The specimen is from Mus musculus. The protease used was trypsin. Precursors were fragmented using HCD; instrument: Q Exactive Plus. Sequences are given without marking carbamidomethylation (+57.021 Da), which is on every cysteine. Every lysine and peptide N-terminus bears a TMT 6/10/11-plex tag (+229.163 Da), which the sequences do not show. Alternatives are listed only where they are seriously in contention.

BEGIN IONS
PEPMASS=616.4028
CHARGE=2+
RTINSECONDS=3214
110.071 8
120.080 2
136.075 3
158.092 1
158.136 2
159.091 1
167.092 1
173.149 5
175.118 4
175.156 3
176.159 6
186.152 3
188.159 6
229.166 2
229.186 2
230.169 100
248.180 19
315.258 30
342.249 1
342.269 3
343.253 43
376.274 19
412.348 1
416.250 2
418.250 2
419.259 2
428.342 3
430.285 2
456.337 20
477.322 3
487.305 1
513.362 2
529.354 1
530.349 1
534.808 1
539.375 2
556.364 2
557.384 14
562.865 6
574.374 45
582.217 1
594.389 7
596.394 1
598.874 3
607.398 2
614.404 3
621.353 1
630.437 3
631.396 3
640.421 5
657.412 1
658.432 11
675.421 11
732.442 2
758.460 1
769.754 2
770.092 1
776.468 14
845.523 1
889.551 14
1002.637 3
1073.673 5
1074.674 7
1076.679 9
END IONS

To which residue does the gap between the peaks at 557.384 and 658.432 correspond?
Gap 101.048: threonine (T), residue mass 101.048.

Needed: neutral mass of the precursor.
1230.791 Da, obtained as 2 × (m/z − 1.00728).

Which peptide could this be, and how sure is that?
IITTPTK [near certain]

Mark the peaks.
ion	m/z
tag ion	230.169
a1	315.258
b1	343.253
y1	376.274
a2	428.342
b2	456.337
y2	477.322
b3-H2O	539.375
y3-H2O	556.364
b3	557.384
y3	574.374
parent-H2O(2+)	607.398
a4	630.437
b4-H2O	640.421
y4-H2O	657.412
b4	658.432
y4	675.421
y5-H2O	758.460
y5	776.468
y6	889.551